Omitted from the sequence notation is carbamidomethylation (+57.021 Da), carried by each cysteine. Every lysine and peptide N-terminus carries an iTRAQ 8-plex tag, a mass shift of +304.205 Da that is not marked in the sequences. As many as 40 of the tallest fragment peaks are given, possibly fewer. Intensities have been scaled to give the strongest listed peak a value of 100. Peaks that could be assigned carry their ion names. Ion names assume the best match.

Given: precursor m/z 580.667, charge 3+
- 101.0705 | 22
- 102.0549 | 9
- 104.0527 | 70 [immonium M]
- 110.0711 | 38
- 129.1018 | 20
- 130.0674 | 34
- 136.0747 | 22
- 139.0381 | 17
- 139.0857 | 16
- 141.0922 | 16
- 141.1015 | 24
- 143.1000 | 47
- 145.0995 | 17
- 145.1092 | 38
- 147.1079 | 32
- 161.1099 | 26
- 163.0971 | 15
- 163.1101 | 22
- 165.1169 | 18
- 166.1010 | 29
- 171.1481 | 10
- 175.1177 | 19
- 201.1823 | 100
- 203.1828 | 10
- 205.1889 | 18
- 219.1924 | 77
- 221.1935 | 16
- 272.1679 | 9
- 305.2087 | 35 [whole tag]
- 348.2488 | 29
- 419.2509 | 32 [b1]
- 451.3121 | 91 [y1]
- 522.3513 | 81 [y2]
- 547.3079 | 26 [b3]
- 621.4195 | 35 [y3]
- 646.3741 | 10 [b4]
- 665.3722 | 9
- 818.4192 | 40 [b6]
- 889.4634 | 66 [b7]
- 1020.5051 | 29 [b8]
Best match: NAGVDGAMVVAK
Assignment confidence: very strong
Modified residues: only the fixed ones
Monoisotopic mass: 1738.9861 Da
Share of listed intensity explained: 40%
Bonds covered: 9 of 11
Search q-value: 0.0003
Residues whose order the peaks leave open: A2-G3, D5-G6

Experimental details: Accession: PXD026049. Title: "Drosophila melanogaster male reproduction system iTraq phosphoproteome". The sample was obtained from Drosophila melanogaster. Recorded for this sample: material: male reproductive system (testis, accessory gland, ejaculatory duct, ejaculatory bulb); extract: TiO2 phosphopeptide enrichment; mixed conditions: Wolbachia wMel-infected and uninfected males, 3 replicates each. Protease used: trypsin. Fragmentation by HCD; spectra measured on Q Exactive HF.